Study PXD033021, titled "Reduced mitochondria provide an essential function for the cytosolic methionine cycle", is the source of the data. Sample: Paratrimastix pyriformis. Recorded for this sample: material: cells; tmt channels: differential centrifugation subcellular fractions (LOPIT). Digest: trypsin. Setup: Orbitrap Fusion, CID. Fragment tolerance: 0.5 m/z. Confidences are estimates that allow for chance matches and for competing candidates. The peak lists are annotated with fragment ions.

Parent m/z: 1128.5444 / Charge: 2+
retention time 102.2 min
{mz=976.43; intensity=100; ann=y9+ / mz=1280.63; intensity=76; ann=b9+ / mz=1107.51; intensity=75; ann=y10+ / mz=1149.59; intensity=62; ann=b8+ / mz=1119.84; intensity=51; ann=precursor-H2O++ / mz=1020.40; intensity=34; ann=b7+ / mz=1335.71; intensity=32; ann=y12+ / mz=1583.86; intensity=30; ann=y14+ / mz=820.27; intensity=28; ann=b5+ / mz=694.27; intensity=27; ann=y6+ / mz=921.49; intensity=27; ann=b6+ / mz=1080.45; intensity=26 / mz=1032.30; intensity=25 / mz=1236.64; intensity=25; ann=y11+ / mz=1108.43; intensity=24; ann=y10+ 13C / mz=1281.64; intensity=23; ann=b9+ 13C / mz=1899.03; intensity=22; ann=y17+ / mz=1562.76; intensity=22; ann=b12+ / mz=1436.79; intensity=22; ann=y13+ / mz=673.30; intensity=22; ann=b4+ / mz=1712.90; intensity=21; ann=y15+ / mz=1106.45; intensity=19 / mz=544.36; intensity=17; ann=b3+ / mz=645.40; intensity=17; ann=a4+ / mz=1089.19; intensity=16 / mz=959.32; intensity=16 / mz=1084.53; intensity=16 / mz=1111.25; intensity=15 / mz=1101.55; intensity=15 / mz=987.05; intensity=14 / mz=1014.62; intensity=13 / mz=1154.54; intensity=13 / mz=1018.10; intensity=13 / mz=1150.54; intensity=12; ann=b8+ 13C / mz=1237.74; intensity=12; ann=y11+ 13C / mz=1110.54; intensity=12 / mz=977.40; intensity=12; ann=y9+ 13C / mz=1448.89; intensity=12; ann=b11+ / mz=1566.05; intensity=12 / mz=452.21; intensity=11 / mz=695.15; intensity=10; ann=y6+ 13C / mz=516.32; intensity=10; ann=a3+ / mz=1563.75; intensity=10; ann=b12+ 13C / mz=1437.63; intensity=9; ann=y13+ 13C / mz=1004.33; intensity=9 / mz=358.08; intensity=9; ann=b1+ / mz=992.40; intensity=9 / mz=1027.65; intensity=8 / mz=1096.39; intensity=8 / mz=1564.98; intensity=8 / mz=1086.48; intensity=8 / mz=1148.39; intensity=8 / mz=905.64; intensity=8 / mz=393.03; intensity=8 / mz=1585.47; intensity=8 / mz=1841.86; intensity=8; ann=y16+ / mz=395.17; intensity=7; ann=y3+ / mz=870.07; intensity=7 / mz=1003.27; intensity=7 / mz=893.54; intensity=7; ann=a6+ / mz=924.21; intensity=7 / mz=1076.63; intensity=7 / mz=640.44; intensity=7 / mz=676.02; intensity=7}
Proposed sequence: (+229.16)-QGEEFTVEMPANPTTGYR
Probability correct: 0.99
PTMs: a TMT 6/10/11-plex tag on the N-terminus | Formula: C95[13C]4H151N24[15N]O33S | Monoisotopic mass: 2255.0731 Da | Mass error: +0.5 ppm | Intensity explained: 71% | Cleavages seen: 12 of 17 | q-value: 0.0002 | Protein match: Proteinase inhibitor I42 chagasin domain-containing protein (PAPYR_5231, A0ABQ8UJG0) | Position in protein: 25-42 | Precursor neutral mass: 2255.074 Da